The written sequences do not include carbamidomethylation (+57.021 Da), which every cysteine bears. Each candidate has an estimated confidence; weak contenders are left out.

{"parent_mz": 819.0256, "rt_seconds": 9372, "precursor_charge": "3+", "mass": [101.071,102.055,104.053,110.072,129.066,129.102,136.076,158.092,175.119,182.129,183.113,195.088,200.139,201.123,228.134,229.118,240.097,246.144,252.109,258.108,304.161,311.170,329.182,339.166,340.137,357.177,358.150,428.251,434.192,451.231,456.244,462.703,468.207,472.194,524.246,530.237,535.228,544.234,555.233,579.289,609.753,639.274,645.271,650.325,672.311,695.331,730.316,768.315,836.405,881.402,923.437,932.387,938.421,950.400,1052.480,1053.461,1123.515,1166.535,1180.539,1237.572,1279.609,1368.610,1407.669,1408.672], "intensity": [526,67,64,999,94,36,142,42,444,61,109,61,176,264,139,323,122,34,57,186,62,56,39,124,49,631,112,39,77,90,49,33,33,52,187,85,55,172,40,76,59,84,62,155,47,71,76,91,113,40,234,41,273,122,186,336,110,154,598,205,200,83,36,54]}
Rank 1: YGHNTVYDHMALDGLEDAYDR (prob. 0.99)
Chemical formula: C106H151N29O37S; Monoisotopic mass: 2454.0546 Da; Backbone bonds with an ion: 13 of 20; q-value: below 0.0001; Protein match: Acetyl-CoA C-acyltransferase (L490_4778, A0ABR4RIR6); Location: 135-155; Taxon: Bordetella bronchiseptica; Observed mass: 2454.055 Da
Ion assignments:
175.119: y1
524.246: y4
639.274: y5
768.315: y6
881.402: y7
938.421: y8
1166.535: y10
1237.572: y11
1368.610: y12
358.150: b3
472.194: b4
672.311: b6
950.400: b8
544.234: b9^2
609.753: b10^2
645.271: b11^2
158.092: y1-17
340.137: b3-18
555.233: b5-18
932.387: b8-18
535.228: b9-18^2
183.113: int. TV-18
195.088: int. GH
201.123: int. TV
252.109: int. HN
102.055: Imm-E
104.053: Imm-M
110.072: Imm-H
136.076: Imm-Y
Likely also present: VEQVGAESWAQFER, charge 2, m/z 818.39; its peaks: b2 229.118, y2 304.161, b3 357.177, y3 451.231, b4 456.244, y4 579.289, y5 650.325, y6 836.405, y7 923.437, y8 1052.480, y9 1123.515, y10 1180.539, y11 1279.609, y12 1407.669

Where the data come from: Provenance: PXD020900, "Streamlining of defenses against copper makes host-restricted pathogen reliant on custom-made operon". Sample source (organism): Bordetella bronchiseptica. Digestion of the proteins employed trypsin. Tandem mass spectra were obtained on Q Exactive.